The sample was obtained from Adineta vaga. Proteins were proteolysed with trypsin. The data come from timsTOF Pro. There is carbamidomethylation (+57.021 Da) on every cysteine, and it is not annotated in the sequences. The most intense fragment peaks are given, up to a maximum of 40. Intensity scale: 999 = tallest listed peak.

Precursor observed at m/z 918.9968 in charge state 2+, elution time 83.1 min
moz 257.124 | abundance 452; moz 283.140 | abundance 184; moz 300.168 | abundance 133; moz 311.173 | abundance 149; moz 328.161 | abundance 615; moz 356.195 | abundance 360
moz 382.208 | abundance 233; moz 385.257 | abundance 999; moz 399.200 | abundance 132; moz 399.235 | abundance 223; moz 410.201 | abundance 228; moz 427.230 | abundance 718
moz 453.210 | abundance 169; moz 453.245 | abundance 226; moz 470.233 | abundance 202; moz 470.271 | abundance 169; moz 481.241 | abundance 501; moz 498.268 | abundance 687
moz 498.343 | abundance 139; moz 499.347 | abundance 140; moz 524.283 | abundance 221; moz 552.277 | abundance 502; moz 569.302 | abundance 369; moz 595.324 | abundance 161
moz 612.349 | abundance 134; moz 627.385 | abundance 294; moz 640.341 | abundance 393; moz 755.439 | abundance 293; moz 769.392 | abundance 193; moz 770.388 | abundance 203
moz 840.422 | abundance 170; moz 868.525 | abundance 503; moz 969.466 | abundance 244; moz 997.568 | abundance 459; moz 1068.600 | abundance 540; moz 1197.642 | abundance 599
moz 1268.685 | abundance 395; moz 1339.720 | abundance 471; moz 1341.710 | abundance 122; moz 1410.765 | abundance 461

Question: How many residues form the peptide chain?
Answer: Length: 18 residues.

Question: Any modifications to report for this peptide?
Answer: The answer is no.

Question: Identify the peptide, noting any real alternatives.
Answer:
1. AANAVAAAEAELQELPLR (confidence 99%)

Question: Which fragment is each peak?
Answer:
385.257 → y3
498.343 → y4
627.385 → y5
755.439 → y6
868.525 → y7
997.568 → y8
1068.600 → y9
1197.642 → y10
1268.685 → y11
1339.720 → y12
1410.765 → y13
257.124 → b3
328.161 → b4
427.230 → b5
498.268 → b6
569.302 → b7
640.341 → b8
769.392 → b9
840.422 → b10
969.466 → b11
410.201 → b5-NH3
481.241 → b6-NH3
552.277 → b7-NH3
300.168 → a4
399.235 → a5
470.271 → a6
612.349 → a8
356.195 → internal-ANAV

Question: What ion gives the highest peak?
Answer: The ion y3 gives the peak at m/z 385.257; it corresponds to the last 3 residues (PLR), charge 1+.

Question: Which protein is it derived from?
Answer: RRM domain-containing protein (IZO911_LOCUS5245, A0A819CEQ5, Adineta steineri), residues 167 to 184; the same sequence is also encoded elsewhere (other genes: 3).